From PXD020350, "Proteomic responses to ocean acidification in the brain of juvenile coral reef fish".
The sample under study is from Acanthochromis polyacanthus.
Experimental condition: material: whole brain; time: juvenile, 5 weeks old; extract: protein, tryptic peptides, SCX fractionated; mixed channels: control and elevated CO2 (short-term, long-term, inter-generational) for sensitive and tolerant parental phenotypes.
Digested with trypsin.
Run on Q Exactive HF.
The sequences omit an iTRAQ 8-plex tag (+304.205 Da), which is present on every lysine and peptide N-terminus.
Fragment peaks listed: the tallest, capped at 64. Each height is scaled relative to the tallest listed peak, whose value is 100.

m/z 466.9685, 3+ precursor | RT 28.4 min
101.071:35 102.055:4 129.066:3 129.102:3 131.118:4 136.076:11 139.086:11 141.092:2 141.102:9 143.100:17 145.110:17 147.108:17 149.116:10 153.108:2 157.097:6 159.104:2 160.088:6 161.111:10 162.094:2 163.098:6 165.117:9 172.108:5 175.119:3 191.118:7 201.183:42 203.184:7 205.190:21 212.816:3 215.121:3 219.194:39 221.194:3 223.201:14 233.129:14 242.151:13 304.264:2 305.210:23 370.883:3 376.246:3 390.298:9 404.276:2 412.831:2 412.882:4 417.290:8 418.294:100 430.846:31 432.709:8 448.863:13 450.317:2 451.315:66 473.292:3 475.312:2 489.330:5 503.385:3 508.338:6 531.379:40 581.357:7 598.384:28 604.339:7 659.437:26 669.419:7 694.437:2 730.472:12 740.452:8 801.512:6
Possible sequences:
1. LLQAAFK (99%)
Elemental formula: C52[13C]14H111N15[15N]2O15
Share of listed intensity explained: 46%
Backbone bonds with an ion: 6 of 6
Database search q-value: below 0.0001
Residues the ladder does not order: none
Peaks accounted for: 101.071 [imm. Q] | 305.210 [cleaved tag] | 390.298 [a1] | 418.294 [b1] | 451.315 [y1] | 503.385 [a2] | 531.379 [b2] | 581.357 [y2-NH3] | 598.384 [y2] | 659.437 [b3] | 669.419 [y3] | 730.472 [b4] | 740.452 [y4] | 801.512 [b5]